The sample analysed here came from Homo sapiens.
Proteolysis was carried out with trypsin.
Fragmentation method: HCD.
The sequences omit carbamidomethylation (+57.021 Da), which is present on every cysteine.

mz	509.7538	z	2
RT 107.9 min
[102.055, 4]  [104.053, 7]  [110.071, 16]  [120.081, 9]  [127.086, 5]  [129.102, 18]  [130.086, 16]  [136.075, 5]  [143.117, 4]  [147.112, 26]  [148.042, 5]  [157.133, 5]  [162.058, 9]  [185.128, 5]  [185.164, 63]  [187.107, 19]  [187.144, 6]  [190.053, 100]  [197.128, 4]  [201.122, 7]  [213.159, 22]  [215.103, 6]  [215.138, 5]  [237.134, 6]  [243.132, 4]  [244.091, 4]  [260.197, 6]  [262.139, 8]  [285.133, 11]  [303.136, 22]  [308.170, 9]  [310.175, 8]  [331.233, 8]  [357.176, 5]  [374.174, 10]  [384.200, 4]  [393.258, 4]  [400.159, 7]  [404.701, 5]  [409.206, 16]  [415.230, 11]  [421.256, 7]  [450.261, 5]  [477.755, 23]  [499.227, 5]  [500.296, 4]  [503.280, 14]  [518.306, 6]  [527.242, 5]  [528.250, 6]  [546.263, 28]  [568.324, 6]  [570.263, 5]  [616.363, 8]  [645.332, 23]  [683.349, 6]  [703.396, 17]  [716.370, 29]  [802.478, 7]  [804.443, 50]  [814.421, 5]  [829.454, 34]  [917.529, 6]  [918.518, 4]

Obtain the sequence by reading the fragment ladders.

With a charge of 2+, the precursor at m/z 509.7538 amounts to 1017.493 Da as a neutral molecule.

y fragments, read from the C-terminus, starting with one water and one proton (19.018):
y1 147.112: +128.094 = K
y2 262.139: +115.027 = D
y3 409.206: +147.067 = F
y4 546.263: +137.057 = H
y5 645.332: +99.069 = V
y6 716.370: +71.038 = A
y7 829.454: +113.084 = L/I
Going from the last y ion to the whole peptide (MH+): 189.05 = M(+15.99) with the terminal +42.01

Beginning at a proton (1.007), read the b ions from the N-terminus:
b1 190.053: +189.046 = M(+15.99) with the terminal +42.01
b2 303.136: +113.083 = L/I
b3 374.174: +71.038 = A

The sequence assigned to this spectrum is (ac)-M(ox)LAVHFDK, and its computed mass is 1017.495 Da. Caveat: nothing in these steps tells L from I.

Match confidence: near certain
Ions assigned: Imm-M = 104.053; Imm-H = 110.071; Imm-F = 120.081; y1-H2O = 129.102; y1-NH3 = 130.086; y1 = 147.112; int(LA-CO) = 157.133; a1 = 162.058; int(LA) = 185.128; b1 = 190.053; int(VH) = 237.134; y2 = 262.139; int(HF) = 285.133; b2 = 303.136; int(AVH) = 308.170; b3-CH4SO = 310.175; b3 = 374.174; int(VHF) = 384.200; int(HFD) = 400.159; y3 = 409.206; y7++ = 415.230; int(LAVH) = 421.256; p-CH4SO++ = 477.755; int(VHFD) = 499.227; y4-H2O = 528.250; y4 = 546.263; y5 = 645.332; y6 = 716.370; y7 = 829.454